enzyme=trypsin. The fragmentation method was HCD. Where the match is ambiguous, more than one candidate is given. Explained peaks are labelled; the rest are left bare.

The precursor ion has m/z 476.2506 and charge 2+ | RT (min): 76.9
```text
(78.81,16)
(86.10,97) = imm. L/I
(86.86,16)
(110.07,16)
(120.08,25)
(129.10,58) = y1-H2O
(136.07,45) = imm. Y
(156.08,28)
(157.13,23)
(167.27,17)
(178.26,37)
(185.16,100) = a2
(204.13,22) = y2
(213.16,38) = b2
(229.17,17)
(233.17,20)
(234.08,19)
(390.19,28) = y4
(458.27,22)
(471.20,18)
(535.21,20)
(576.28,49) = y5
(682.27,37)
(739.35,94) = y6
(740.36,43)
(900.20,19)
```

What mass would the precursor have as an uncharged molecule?
The neutral mass is 950.487 Da, from (m/z − 1.00728) × 2.

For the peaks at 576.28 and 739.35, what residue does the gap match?
The gap equals 163.07 and corresponds to tyrosine (Y), which has a residue mass of 163.06.

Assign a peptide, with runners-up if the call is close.
1) LVYWADGK 0.98

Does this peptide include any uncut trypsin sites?
Missed sites: 0.

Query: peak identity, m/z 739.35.
m/z 739.35 is labelled y6, which refers to the last 6 residues (YWADGK), charge 1+.

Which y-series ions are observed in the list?
y2, y4, y5 and y6.

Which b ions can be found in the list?
b2.